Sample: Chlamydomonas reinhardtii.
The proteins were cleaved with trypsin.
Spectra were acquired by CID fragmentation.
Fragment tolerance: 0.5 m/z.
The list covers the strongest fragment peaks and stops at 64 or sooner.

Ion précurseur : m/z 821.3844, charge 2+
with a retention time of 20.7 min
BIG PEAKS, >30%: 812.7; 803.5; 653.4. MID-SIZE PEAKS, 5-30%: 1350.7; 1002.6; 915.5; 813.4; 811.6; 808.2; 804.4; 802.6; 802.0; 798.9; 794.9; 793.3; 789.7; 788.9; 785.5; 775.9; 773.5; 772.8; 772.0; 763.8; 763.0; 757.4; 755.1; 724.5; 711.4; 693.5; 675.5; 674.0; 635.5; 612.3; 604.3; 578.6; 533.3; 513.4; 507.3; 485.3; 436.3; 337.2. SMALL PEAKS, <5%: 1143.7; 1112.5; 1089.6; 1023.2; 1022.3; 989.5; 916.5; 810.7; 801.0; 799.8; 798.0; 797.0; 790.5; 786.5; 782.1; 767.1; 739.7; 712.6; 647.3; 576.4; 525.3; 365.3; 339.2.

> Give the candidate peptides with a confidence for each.
QYSSSSSGFVVSHGGR
P(correct): 0.99

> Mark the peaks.
812.7 [parent-H2O 2+] | 813.4 [parent-NH3 2+] | 513.4 [y5] | 693.5 [y7-H2O] | 612.3 [y6] | 757.4 [y15 2+] | 915.5 [y9] | 711.4 [y7] | 1350.7 [y14] | 525.3 [a5] | 1089.6 [y11] | 1112.5 [b11-NH3] | 916.5 [y9 isotope]

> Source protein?
Fibronectin type III-like domain-containing protein (CHLRE_03g200655v5, A0A2K3DZN1), residues 191 to 206.

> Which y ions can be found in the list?
y5, y6, y7, y9, y11, y14 and y15.